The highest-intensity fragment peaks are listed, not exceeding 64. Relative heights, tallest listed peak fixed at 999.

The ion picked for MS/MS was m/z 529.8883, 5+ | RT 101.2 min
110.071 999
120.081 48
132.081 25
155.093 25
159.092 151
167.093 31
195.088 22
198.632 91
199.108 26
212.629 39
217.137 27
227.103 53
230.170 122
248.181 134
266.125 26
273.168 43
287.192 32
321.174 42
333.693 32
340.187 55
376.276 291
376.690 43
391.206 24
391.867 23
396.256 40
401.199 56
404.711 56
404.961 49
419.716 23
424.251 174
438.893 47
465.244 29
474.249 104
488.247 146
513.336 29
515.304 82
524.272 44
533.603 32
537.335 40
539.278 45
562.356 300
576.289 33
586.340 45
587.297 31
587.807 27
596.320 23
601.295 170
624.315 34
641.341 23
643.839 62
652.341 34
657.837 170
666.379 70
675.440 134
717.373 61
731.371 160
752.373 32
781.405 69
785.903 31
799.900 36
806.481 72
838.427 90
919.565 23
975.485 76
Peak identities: 376.28 (y1+ +K(tmt)), 562.36 (y2+ +W), 675.44 (y3+ +L), 806.48 (y4+ +M), 919.57 (y5+ +L), 287.19 (b1+ +(tmt)-G), 424.25 (b2+ +H), 212.63 (b2++), 537.34 (b3+ +L), 666.38 (b4+ +E), 333.69 (b4++), 781.41 (b5+ +N(deam)), 391.21 (b5++), 838.43 (b6+ +G), 419.72 (b6++), 975.49 (b7+ +H), 488.25 (b7++), 601.30 (b9++ +PE), 401.20 (b9+++), 657.84 (b10++ +L), 438.89 (b10+++), 731.37 (b11++ +F), 799.90 (b12++ +H), 533.60 (b12+++), 576.29 (b13+++ +Q), 273.17 (y2-NH3++), 396.26 (a2+), 167.09 (int. GH-CO), 195.09 (int. GH), 199.11 (int. PE-CO), 227.10 (int. PE), 266.13 (int. HQ), 340.19 (int. PEL), 624.32 (int. PELFH), 752.37 (int. PELFHQ), 110.07 (imm H), 120.08 (imm F), 159.09 (imm W), 230.17 (tag ion)
Call: (tmt)-GHLEN(deam)GHPELFHQLMLWK(tmt), secure
PTMs: a TMT 6/10/11-plex tag on the N-terminus, deamidation on N5 and a TMT 6/10/11-plex tag on K18
Elemental formula: C117[13C]8H187N29[15N]2O30S
Calculated mass: 2644.3990 Da
Precursor mass error: +2.3 ppm
Explained intensity: 77%
Cleavages seen: 16 of 17
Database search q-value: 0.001
Order taken from the database: P8-E9

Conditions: Source species: Homo sapiens. For digestion, trypsin was used. Instrument: LTQ Orbitrap (fragmentation by HCD).